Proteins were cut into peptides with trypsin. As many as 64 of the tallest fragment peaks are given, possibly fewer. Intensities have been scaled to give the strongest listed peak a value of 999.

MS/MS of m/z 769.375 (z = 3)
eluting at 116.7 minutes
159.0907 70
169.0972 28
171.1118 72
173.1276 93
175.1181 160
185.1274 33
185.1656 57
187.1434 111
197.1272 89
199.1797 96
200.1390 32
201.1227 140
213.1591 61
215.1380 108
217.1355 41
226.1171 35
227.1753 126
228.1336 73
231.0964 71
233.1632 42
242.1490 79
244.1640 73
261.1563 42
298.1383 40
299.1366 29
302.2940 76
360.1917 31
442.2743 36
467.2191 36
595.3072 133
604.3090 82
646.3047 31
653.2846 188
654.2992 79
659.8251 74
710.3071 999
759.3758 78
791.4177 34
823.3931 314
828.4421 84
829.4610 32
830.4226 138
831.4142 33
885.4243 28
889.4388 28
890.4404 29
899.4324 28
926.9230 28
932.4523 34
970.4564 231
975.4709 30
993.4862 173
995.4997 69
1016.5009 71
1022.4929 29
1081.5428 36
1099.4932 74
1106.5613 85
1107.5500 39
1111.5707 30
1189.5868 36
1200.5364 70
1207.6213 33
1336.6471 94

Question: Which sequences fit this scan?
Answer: DSLSDKIAYLTEFLGGEYER [confident]

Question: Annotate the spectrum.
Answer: int. LG 171.1118 | int. SL-CO 173.1276 | y1 175.1181 | int. IA 185.1274 | int. LT-CO 187.1434 | int. LT-H2O 197.1272 | int. SL 201.1227 | int. LT 215.1380 | int. LGG 228.1336 | int. TE 231.0964 | int. FL-CO 233.1632 | int. FL 261.1563 | b3-H2O 298.1383 | y3 467.2191 | b11-H2O 2+ 595.3072 | b11 2+ 604.3090 | b6 646.3047 | y5 653.2846 | b12-H2O 2+ 659.8251 | y6 710.3071 | b7 759.3758 | y7 823.3931 | b8 830.4226 | y8 970.4564 | b9-H2O 975.4709 | b9 993.4862 | y9 1099.4932 | b10 1106.5613 | b11-H2O 1189.5868 | y10 1200.5364 | b11 1207.6213 | b12 1336.6471

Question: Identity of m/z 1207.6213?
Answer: The peak at m/z 1207.6213 belongs to b11, i.e. the first 11 residues (DSLSDKIAYLT), charge 1+.

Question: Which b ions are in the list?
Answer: b6, b7, b8, b9, b10, b11 and b12.